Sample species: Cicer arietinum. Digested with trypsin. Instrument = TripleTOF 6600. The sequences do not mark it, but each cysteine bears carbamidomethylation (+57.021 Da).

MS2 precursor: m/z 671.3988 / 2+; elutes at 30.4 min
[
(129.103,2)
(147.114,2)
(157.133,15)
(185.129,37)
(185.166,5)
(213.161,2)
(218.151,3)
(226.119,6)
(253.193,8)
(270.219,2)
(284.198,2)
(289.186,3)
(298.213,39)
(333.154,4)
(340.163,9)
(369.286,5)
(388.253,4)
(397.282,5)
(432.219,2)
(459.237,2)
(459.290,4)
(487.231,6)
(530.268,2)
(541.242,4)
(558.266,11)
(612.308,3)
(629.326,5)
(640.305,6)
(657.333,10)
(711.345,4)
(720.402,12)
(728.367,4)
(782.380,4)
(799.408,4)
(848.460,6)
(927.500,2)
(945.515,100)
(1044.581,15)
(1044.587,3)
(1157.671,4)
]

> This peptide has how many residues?
13 residues in total.

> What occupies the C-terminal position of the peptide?
Lysine, i.e. K.

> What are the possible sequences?
ALIVPQNFAVAAK (confidence 99%)

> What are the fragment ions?
* 945.515 = y9
* 298.213 = b3
* 185.129 = b2
* 1044.581 = y10
* 157.133 = a2
* 720.402 = y7
* 558.266 = int(PQNFA)
* 657.333 = int(PQNFAV)
* 340.163 = int(PQN)
* 848.460 = y8
* 226.119 = int(PQ)
* 487.231 = int(PQNF)
* 185.166 = int(IV-CO)
* 369.286 = a4
* 397.282 = b4
* 333.154 = int(NFA)
* 459.290 = y5
* 388.253 = y4
* 1157.671 = y11
* 218.151 = y2
* 289.186 = y3
* 147.114 = y1
* 270.219 = a3
* 129.103 = y1-H2O
* 213.161 = int(IV)

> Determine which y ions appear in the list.
y1, y2, y3, y4, y5, y7, y8, y9, y10 and y11.